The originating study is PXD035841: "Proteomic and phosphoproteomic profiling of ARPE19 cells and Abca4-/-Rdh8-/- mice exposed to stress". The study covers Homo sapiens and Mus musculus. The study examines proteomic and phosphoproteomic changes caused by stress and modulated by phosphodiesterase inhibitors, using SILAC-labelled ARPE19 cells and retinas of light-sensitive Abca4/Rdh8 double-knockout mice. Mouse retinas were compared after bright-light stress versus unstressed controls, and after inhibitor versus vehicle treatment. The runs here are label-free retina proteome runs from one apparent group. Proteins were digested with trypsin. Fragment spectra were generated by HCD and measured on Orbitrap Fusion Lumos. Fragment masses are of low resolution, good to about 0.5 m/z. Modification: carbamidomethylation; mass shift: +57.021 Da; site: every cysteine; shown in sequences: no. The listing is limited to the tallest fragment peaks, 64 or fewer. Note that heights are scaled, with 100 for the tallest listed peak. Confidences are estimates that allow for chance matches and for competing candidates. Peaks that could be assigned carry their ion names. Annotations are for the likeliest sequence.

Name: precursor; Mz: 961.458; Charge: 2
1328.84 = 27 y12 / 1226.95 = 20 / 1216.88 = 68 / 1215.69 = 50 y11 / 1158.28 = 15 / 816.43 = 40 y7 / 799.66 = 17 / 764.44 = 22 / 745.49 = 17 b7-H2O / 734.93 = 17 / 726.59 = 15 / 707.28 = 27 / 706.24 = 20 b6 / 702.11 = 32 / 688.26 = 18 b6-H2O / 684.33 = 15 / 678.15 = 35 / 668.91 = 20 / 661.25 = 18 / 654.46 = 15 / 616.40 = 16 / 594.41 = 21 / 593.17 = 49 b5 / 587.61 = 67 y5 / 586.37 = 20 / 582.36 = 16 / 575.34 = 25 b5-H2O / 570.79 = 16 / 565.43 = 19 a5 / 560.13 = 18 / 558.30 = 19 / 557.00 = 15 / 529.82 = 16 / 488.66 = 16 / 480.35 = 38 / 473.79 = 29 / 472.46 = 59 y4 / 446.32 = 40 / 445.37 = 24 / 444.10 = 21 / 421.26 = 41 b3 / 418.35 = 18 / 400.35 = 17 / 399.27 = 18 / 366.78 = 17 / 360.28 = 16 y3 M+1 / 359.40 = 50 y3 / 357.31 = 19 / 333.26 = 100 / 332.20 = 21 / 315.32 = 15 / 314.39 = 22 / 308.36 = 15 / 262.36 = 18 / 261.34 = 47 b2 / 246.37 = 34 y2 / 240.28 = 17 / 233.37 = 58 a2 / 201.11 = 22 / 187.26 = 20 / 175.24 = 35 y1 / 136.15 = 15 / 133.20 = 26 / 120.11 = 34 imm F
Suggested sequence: IFCGDLGNEVNDDILAR via the M+1 peak
Match confidence: 0.90
Modifications: only the fixed ones; Formula: C81H129N23O29S; Share of listed intensity explained: 40%; Bond coverage: 10 of 16; Measured neutral mass: 1920.901 Da (M+1 peak); Stretches of unproven order: I1-F2, G4-D5, G7-V10, N11-D12